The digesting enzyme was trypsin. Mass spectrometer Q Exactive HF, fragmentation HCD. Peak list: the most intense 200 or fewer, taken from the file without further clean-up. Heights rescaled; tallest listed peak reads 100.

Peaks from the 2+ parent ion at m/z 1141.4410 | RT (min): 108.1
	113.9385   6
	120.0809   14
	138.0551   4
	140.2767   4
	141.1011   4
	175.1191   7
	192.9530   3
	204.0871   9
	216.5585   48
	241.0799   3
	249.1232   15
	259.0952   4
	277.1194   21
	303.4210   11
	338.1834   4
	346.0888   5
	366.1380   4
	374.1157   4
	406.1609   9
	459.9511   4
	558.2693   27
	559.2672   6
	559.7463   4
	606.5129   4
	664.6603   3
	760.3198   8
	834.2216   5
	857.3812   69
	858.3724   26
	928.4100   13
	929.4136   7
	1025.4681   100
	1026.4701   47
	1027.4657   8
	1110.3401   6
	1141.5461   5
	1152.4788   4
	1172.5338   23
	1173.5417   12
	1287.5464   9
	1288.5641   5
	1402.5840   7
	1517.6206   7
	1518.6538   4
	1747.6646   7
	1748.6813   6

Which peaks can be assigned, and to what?
ion	m/z
imm F	120.0809
y1+	175.1191
a2+	249.1232
b2+	277.1194
y2+	338.1834
int(DDD)	346.0888
b3+	406.1609
y4+	558.2693
y4+ iso1	559.2672
y6+	760.3198
y7+	857.3812
y8+	928.4100
y8+ iso1	929.4136
y9+	1025.4681
y9+ iso1	1026.4701
y9+ iso2	1027.4657
b9+	1110.3401
y10+	1172.5338
y10+ iso1	1173.5417
y11+	1287.5464
y12+	1402.5840
y13+	1517.6206
y15+	1747.6646
y15+ iso1	1748.6813

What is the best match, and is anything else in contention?
FEEEDDDDDFPAPSDGYYR (confidence 0.99)

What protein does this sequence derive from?
Synaptic vesicle glycoprotein 2A (SV2A, Q7L0J3), residues 49 to 67.

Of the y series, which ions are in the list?
y1, y2, y4, y6, y7, y8, y9, y10, y11, y12, y13 and y15.